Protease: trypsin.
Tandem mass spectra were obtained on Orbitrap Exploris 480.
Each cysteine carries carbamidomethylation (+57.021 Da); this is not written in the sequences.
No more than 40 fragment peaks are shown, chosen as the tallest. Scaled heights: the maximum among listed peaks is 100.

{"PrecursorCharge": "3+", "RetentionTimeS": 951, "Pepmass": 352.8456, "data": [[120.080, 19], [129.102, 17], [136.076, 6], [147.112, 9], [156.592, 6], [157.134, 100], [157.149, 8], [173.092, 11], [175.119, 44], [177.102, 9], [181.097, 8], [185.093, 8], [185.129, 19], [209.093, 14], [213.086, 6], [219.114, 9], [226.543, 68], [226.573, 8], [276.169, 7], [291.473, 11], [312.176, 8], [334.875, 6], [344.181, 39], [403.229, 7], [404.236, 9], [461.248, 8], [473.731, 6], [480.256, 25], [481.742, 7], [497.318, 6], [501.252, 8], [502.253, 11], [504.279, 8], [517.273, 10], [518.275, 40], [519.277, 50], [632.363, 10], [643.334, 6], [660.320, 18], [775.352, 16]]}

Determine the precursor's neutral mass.
In daltons, 1055.515, from (m/z − 1.00728) × 3.

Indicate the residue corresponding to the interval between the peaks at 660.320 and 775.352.
Gap: 115.032 | Match: aspartate (D) | Residue mass: 115.027

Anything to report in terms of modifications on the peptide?
Negative.

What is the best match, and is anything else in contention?
1. AIPDNAYHR (0.98)

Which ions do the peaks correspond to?
y1 (175.12); y2 (312.18); y2++ (156.59); y5 (660.32); y6 (775.35); y7+++ (291.47); b2 (185.13); a2 (157.13); immonium Y (136.08)